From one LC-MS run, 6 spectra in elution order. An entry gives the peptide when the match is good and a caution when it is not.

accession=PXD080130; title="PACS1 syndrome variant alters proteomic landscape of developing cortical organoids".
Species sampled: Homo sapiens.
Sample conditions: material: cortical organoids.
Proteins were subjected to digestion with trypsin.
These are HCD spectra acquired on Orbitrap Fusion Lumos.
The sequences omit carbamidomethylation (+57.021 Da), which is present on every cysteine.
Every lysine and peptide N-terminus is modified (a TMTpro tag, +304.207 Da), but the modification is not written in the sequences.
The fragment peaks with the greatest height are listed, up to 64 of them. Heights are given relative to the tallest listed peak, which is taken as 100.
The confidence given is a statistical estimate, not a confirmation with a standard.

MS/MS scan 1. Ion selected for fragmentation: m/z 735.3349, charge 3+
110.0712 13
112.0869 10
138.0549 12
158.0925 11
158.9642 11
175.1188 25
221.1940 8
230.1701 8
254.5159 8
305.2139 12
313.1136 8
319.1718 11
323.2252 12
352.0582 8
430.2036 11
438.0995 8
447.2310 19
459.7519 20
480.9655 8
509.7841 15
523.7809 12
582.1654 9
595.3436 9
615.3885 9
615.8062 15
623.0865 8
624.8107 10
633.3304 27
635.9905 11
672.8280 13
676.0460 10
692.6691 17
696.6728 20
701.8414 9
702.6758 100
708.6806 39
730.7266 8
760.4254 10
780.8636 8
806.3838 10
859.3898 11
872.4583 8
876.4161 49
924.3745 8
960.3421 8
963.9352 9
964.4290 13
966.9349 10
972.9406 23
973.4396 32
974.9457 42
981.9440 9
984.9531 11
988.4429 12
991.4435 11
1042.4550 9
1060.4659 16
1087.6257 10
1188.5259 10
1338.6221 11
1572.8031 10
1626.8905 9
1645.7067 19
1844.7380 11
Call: RPSGSEQS(ph)DNESVQSGR
Match confidence: 99%
Next best: none close
Modifications: phosphorylation on S8; Mass error: +0.1 ppm; Protein's organism: Homo sapiens; Order taken from the database: R1-E6, N10-E11, S12-V13, S15-G16
Assigned peaks:
110.0712 13 ?
112.0869 10 immonium R-NH3
138.0549 12 ?
158.0925 11 y1-NH3
158.9642 11 ?
175.1188 25 y1
221.1940 8 ?
230.1701 8 ?
254.5159 8 ?
305.2139 12 intact tag
313.1136 8 ?
319.1718 11 y3
323.2252 12 ?
352.0582 8 ?
430.2036 11 y4-NH3
438.0995 8 ?
447.2310 19 y4
459.7519 20 b6++
480.9655 8 ?
509.7841 15 ?
523.7809 12 b7++
582.1654 9 ?
595.3436 9 ?
615.3885 9 ?
615.8062 15 b9-H3PO4++
623.0865 8 ?
624.8107 10 ?
633.3304 27 y6
635.9905 11 ?
672.8280 13 b10-H3PO4++
676.0460 10 ?
692.6691 17 ?
696.6728 20 ?
701.8414 9 ?
702.6758 100 parent-H3PO4+++
708.6806 39 ?
730.7266 8 ?
760.4254 10 ?
780.8636 8 b12-H3PO4++
806.3838 10 ?
859.3898 11 y8-NH3
872.4583 8 ?
876.4161 49 y8
924.3745 8 ?
960.3421 8 ?
963.9352 9 ?
964.4290 13 ?
966.9349 10 ?
972.9406 23 ?
973.4396 32 y9-H2O
974.9457 42 ?
981.9440 9 ?
984.9531 11 ?
988.4429 12 ?
991.4435 11 y9
1042.4550 9 ?
1060.4659 16 y10-H3PO4
1087.6257 10 ?
1188.5259 10 y11-H3PO4
1338.6221 11 ?
1572.8031 10 ?
1626.8905 9 ?
1645.7067 19 y16-H3PO4
1844.7380 11 ?

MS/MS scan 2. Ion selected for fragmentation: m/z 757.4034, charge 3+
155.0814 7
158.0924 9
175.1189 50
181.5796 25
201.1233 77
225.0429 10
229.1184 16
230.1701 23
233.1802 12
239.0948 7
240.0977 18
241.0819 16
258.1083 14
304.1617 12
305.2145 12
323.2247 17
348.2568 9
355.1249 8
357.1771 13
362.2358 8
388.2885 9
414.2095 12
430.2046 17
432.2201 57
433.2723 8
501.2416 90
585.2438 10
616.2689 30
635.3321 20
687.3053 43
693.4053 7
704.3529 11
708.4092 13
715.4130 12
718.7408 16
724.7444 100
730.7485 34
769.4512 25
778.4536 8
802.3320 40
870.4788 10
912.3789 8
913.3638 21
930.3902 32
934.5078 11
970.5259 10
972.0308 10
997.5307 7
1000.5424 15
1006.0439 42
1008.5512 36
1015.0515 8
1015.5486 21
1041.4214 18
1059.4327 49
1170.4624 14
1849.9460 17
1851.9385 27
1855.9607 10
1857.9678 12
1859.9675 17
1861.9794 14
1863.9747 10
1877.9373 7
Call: QSDS(ph)KGKDQER
Match confidence: 95%
Next best: none close
Modifications: phosphorylation on S4; Mass error: -0.1 ppm; Protein's organism: Homo sapiens; Order taken from the database: S2-D3, K5-D8
Assigned peaks:
155.0814 7 ?
158.0924 9 y1-NH3
175.1189 50 y1
181.5796 25 ?
201.1233 77 ?
225.0429 10 ?
229.1184 16 ?
230.1701 23 ?
233.1802 12 ?
239.0948 7 ?
240.0977 18 ?
241.0819 16 ?
258.1083 14 ?
304.1617 12 y2
305.2145 12 intact tag
323.2247 17 ?
348.2568 9 ?
355.1249 8 ?
357.1771 13 ?
362.2358 8 ?
388.2885 9 ?
414.2095 12 y3-H2O
430.2046 17 ?
432.2201 57 y3
433.2723 8 b1
501.2416 90 ?
585.2438 10 ?
616.2689 30 ?
635.3321 20 b3
687.3053 43 ?
693.4053 7 ?
704.3529 11 b4-H3PO4
708.4092 13 ?
715.4130 12 ?
718.7408 16 ?
724.7444 100 parent-H3PO4+++
730.7485 34 ?
769.4512 25 y8-H3PO4++
778.4536 8 ?
802.3320 40 b4
870.4788 10 y10-H3PO4++
912.3789 8 ?
913.3638 21 ?
930.3902 32 ?
934.5078 11 ?
970.5259 10 ?
972.0308 10 ?
997.5307 7 ?
1000.5424 15 ?
1006.0439 42 ?
1008.5512 36 ?
1015.0515 8 ?
1015.5486 21 ?
1041.4214 18 ?
1059.4327 49 ?
1170.4624 14 ?
1849.9460 17 ?
1851.9385 27 ?
1855.9607 10 ?
1857.9678 12 ?
1859.9675 17 ?
1861.9794 14 ?
1863.9747 10 ?
1877.9373 7 ?

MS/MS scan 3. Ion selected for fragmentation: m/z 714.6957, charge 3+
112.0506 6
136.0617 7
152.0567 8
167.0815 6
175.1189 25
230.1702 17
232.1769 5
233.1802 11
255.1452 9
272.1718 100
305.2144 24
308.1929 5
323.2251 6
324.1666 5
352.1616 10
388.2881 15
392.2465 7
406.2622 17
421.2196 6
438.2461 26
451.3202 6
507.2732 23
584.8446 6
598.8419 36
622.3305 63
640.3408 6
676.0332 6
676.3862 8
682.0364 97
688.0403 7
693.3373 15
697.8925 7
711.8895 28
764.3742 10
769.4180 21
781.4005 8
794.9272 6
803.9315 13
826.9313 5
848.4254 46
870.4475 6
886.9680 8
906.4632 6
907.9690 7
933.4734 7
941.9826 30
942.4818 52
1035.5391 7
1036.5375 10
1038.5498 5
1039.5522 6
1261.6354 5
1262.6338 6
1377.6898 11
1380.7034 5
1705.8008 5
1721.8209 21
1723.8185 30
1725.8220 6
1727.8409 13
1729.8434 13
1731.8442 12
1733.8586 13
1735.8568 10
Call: SDGEAKPEPSPS(ph)PR
Match confidence: 95%
Next best: none close
Modifications: phosphorylation on S12; Mass error: +0.1 ppm; Protein's organism: Homo sapiens; Order taken from the database: G3-E4, P7-E8, P9-S10, P11-S12
Assigned peaks:
112.0506 6 ?
136.0617 7 ?
152.0567 8 ?
167.0815 6 ?
175.1189 25 y1
230.1702 17 ?
232.1769 5 ?
233.1802 11 ?
255.1452 9 y2-NH3
272.1718 100 y2
305.2144 24 intact tag
308.1929 5 ?
323.2251 6 ?
324.1666 5 ?
352.1616 10 ?
388.2881 15 ?
392.2465 7 b1
406.2622 17 ?
421.2196 6 ?
438.2461 26 y4-H3PO4
451.3202 6 ?
507.2732 23 b2
584.8446 6 ?
598.8419 36 b6++
622.3305 63 y6-H3PO4
640.3408 6 ?
676.0332 6 ?
676.3862 8 y10-H3PO4++
682.0364 97 parent-H3PO4+++
688.0403 7 ?
693.3373 15 b4
697.8925 7 ?
711.8895 28 b8++
764.3742 10 b5
769.4180 21 y12-H3PO4++
781.4005 8 ?
794.9272 6 b10-H2O++
803.9315 13 b10++
826.9313 5 y13-H3PO4++
848.4254 46 y8-H3PO4
870.4475 6 ?
886.9680 8 b12-H3PO4++
906.4632 6 ?
907.9690 7 ?
933.4734 7 ?
941.9826 30 ?
942.4818 52 ?
1035.5391 7 ?
1036.5375 10 ?
1038.5498 5 ?
1039.5522 6 ?
1261.6354 5 ?
1262.6338 6 ?
1377.6898 11 ?
1380.7034 5 ?
1705.8008 5 ?
1721.8209 21 ?
1723.8185 30 ?
1725.8220 6 ?
1727.8409 13 ?
1729.8434 13 ?
1731.8442 12 ?
1733.8586 13 ?
1735.8568 10 ?

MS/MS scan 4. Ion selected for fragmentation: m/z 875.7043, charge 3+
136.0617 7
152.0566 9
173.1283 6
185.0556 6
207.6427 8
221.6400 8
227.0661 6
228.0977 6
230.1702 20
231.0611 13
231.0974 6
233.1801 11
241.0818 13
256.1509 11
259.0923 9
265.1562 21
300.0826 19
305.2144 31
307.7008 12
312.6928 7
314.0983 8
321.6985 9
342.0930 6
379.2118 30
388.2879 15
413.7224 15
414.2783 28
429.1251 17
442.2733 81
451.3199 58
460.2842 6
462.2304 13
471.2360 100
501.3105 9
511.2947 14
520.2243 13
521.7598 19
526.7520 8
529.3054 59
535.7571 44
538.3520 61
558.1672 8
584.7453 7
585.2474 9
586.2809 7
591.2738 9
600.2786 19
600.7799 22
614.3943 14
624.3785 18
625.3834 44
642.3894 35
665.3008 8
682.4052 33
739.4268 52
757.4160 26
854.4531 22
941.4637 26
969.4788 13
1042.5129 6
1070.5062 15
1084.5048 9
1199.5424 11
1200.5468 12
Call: HSLDS(ph)DEEEDDDDGGSSK
Match confidence: 99%
Next best: none close
Modifications: phosphorylation on S5; Mass error: +0.6 ppm; Protein's organism: Homo sapiens; Order taken from the database: S5-D6
Assigned peaks:
136.0617 7 ?
152.0566 9 ?
173.1283 6 ?
185.0556 6 ?
207.6427 8 ?
221.6400 8 b1++
227.0661 6 ?
228.0977 6 ?
230.1702 20 ?
231.0611 13 int. DD
231.0974 6 int. EE-CO
233.1801 11 ?
241.0818 13 int. EE-H2O
256.1509 11 b2-H2O++
259.0923 9 int. EE
265.1562 21 b2++
300.0826 19 ?
305.2144 31 intact tag
307.7008 12 ?
312.6928 7 b3-H2O++
314.0983 8 ?
321.6985 9 b3++
342.0930 6 ?
379.2118 30 b4++
388.2879 15 ?
413.7224 15 b5-H3PO4++
414.2783 28 a1
429.1251 17 ?
442.2733 81 b1
451.3199 58 y1
460.2842 6 ?
462.2304 13 ?
471.2360 100 b6-H3PO4++
501.3105 9 a2
511.2947 14 b2-H2O
520.2243 13 b6++
521.7598 19 ?
526.7520 8 ?
529.3054 59 b2
535.7571 44 b7-H3PO4++
538.3520 61 y2
558.1672 8 ?
584.7453 7 b7++
585.2474 9 b7++ M+1
586.2809 7 ?
591.2738 9 ?
600.2786 19 ?
600.7799 22 ?
614.3943 14 a3
624.3785 18 b3-H2O
625.3834 44 y3
642.3894 35 b3
665.3008 8 ?
682.4052 33 y4
739.4268 52 y5
757.4160 26 b4
854.4531 22 y6
941.4637 26 b6-H3PO4
969.4788 13 y7
1042.5129 6 ?
1070.5062 15 b7-H3PO4
1084.5048 9 y8
1199.5424 11 y9
1200.5468 12 y9 M+1

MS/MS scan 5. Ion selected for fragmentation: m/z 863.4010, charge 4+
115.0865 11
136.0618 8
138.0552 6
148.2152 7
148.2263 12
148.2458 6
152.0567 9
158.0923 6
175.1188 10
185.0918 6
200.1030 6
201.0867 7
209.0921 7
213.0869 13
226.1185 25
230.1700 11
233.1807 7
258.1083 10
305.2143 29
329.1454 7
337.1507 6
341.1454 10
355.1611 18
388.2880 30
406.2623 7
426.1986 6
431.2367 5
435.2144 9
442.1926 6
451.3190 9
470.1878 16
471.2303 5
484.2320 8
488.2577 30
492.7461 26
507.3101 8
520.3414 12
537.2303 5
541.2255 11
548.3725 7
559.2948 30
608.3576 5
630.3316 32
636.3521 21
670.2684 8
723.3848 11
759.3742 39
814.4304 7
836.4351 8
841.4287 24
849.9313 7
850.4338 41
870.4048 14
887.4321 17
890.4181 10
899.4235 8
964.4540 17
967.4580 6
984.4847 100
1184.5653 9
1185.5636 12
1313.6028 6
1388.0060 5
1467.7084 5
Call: TTESGS(ph)DSESKPDQEAEPQEAAGAQGR
Match confidence: 70%
Next best: TTESGSDSES(ph)KPDQEAEPQEAAGAQGR [15%]; TTESGSDS(ph)ESKPDQEAEPQEAAGAQGR [10%]
Protein's organism: Homo sapiens
Assigned peaks (first sequence):
115.0865 11 ?
136.0618 8 ?
138.0552 6 ?
148.2152 7 ?
148.2263 12 ?
148.2458 6 ?
152.0567 9 ?
158.0923 6 y1-NH3
175.1188 10 y1
185.0918 6 int. PD-CO
200.1030 6 int. AQ
201.0867 7 int. EA
209.0921 7 ?
213.0869 13 int. PD
226.1185 25 int. PQ
230.1700 11 ?
233.1807 7 ?
258.1083 10 int. QE
305.2143 29 intact tag
329.1454 7 int. QEA
337.1507 6 int. EPQ-H2O
341.1454 10 int. PDQ
355.1611 18 int. EPQ
388.2880 30 ?
406.2623 7 b1
426.1986 6 int. AEPQ
431.2367 5 y4
435.2144 9 y9-H2O++
442.1926 6 ?
451.3190 9 ?
470.1878 16 int. PDQE
471.2303 5 y5-NH3
484.2320 8 y10-NH3++
488.2577 30 y5
492.7461 26 y10++
507.3101 8 b2
520.3414 12 int. SK
537.2303 5 ?
541.2255 11 int. PDQEA
548.3725 7 ?
559.2948 30 y6
608.3576 5 a3
630.3316 32 y7
636.3521 21 b3
670.2684 8 int. PDQEAE
723.3848 11 b4
759.3742 39 y8
814.4304 7 ?
836.4351 8 ?
841.4287 24 ?
849.9313 7 ?
850.4338 41 b11-H3PO4++
870.4048 14 y9-NH3
887.4321 17 y9
890.4181 10 b11-H2O++
899.4235 8 b11++
964.4540 17 b7-H3PO4
967.4580 6 y10-NH3
984.4847 100 y10
1184.5653 9 y12
1185.5636 12 y12 M+1
1313.6028 6 y13
1388.0060 5 ?
1467.7084 5 ?

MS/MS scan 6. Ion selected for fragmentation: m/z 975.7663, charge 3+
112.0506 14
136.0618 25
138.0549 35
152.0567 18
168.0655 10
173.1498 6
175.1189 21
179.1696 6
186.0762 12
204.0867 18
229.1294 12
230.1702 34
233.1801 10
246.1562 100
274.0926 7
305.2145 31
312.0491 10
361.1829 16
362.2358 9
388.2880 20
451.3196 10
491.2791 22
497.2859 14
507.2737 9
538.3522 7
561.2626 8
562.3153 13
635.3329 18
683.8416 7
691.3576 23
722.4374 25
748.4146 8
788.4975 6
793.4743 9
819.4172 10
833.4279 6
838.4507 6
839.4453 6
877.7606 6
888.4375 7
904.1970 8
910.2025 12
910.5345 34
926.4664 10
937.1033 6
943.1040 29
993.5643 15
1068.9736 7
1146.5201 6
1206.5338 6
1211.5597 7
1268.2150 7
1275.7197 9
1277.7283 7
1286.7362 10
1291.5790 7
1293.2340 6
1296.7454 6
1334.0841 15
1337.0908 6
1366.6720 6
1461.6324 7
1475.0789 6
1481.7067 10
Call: GEAEQS(ph)EEEADEEDKAEDAR
Match confidence: 99%
Next best: none close
Modifications: phosphorylation on S6; Mass error: +2.6 ppm; Protein's organism: Homo sapiens; Order taken from the database: S6-A10, E12-D14, A16-E17
Assigned peaks:
112.0506 14 ?
136.0618 25 ?
138.0549 35 ?
152.0567 18 ?
168.0655 10 ?
173.1498 6 ?
175.1189 21 y1
179.1696 6 ?
186.0762 12 ?
204.0867 18 ?
229.1294 12 y2-NH3
230.1702 34 ?
233.1801 10 ?
246.1562 100 y2
274.0926 7 ?
305.2145 31 intact tag
312.0491 10 ?
361.1829 16 y3
362.2358 9 b1
388.2880 20 ?
451.3196 10 ?
491.2791 22 b2
497.2859 14 y6++
507.2737 9 ?
538.3522 7 ?
561.2626 8 y5
562.3153 13 b3
635.3329 18 ?
683.8416 7 y9++
691.3576 23 b4
722.4374 25 ?
748.4146 8 int. EDKA
788.4975 6 ?
793.4743 9 ?
819.4172 10 b5
833.4279 6 ?
838.4507 6 ?
839.4453 6 ?
877.7606 6 ?
888.4375 7 b6-H3PO4
904.1970 8 ?
910.2025 12 ?
910.5345 34 ?
926.4664 10 ?
937.1033 6 ?
943.1040 29 parent-H3PO4+++
993.5643 15 y6
1068.9736 7 y16-H3PO4++
1146.5201 6 b8-H3PO4
1206.5338 6 ?
1211.5597 7 ?
1268.2150 7 ?
1275.7197 9 ?
1277.7283 7 ?
1286.7362 10 ?
1291.5790 7 b18-H3PO4++
1293.2340 6 ?
1296.7454 6 ?
1334.0841 15 ?
1337.0908 6 ?
1366.6720 6 y9
1461.6324 7 b11-H3PO4
1475.0789 6 ?
1481.7067 10 y10